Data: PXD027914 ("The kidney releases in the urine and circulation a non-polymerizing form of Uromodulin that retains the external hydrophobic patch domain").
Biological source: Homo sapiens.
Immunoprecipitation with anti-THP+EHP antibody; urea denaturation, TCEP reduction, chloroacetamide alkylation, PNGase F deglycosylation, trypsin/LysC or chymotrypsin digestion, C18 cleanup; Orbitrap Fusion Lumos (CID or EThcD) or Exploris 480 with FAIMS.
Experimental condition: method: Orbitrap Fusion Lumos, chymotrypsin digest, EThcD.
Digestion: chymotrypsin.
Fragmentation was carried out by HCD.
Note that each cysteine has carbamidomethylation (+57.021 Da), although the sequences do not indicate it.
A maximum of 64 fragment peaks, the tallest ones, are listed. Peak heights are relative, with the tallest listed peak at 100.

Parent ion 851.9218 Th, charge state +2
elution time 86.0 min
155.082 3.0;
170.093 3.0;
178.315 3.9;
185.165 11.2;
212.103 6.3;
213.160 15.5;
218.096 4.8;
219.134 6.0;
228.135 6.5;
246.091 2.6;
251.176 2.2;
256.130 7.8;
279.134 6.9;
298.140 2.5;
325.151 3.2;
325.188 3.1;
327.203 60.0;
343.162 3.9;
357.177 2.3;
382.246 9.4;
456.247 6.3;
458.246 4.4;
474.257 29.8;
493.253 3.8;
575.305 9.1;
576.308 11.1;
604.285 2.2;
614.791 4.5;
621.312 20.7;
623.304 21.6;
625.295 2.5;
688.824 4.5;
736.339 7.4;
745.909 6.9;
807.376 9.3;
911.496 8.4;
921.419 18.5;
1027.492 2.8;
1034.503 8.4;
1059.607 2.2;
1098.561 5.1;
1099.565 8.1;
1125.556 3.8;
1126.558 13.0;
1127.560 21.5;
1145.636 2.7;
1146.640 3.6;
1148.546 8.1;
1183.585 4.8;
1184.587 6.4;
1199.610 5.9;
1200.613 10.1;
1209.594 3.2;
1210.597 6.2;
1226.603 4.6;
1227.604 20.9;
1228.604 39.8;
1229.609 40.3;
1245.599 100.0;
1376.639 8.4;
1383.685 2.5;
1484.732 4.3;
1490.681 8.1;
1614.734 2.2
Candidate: VLNMPNLNADQRNGF (confidence 99%)
Modified residues: none
Precursor mass error: +2.0 ppm
Backbone bonds with an ion: 10 of 14
Protein match: Immunoglobulin G-binding protein A (spa, P38507)
Location: 50-64
Organism: Staphylococcus aureus
Neutral mass: 1701.829 Da
Termini: one end was not made by the enzyme
Peaks accounted for:
155.082 3.0 [n/a];
170.093 3.0 [n/a];
178.315 3.9 [n/a];
185.165 11.2 [a2];
212.103 6.3 [int(PN)];
213.160 15.5 [b2];
218.096 4.8 [int(NM-28)];
219.134 6.0 [n/a];
228.135 6.5 [int(LN)];
246.091 2.6 [int(NM)];
251.176 2.2 [n/a];
256.130 7.8 [n/a];
279.134 6.9 [n/a];
298.140 2.5 [n/a];
325.151 3.2 [n/a];
325.188 3.1 [int(PNL)];
327.203 60.0 [b3];
343.162 3.9 [n/a];
357.177 2.3 [n/a];
382.246 9.4 [n/a];
456.247 6.3 [n/a];
458.246 4.4 [b4];
474.257 29.8 [n/a];
493.253 3.8 [y4];
575.305 9.1 [n/a];
576.308 11.1 [n/a];
604.285 2.2 [y5-17];
614.791 4.5 [y11-17(2+)];
621.312 20.7 [y5];
623.304 21.6 [y11(2+)];
625.295 2.5 [int(PNLNAD)];
688.824 4.5 [y12(2+)];
736.339 7.4 [y6];
745.909 6.9 [n/a];
807.376 9.3 [y7];
911.496 8.4 [n/a];
921.419 18.5 [y8];
1027.492 2.8 [n/a];
1034.503 8.4 [y9];
1059.607 2.2 [n/a];
1098.561 5.1 [n/a];
1099.565 8.1 [n/a];
1125.556 3.8 [n/a];
1126.558 13.0 [n/a];
1127.560 21.5 [n/a];
1145.636 2.7 [n/a];
1146.640 3.6 [n/a];
1148.546 8.1 [y10];
1183.585 4.8 [n/a];
1184.587 6.4 [n/a];
1199.610 5.9 [n/a];
1200.613 10.1 [n/a];
1209.594 3.2 [n/a];
1210.597 6.2 [b11];
1226.603 4.6 [n/a];
1227.604 20.9 [n/a];
1228.604 39.8 [n/a];
1229.609 40.3 [n/a];
1245.599 100.0 [y11];
1376.639 8.4 [y12];
1383.685 2.5 [n/a];
1484.732 4.3 [n/a];
1490.681 8.1 [y13];
1614.734 2.2 [n/a]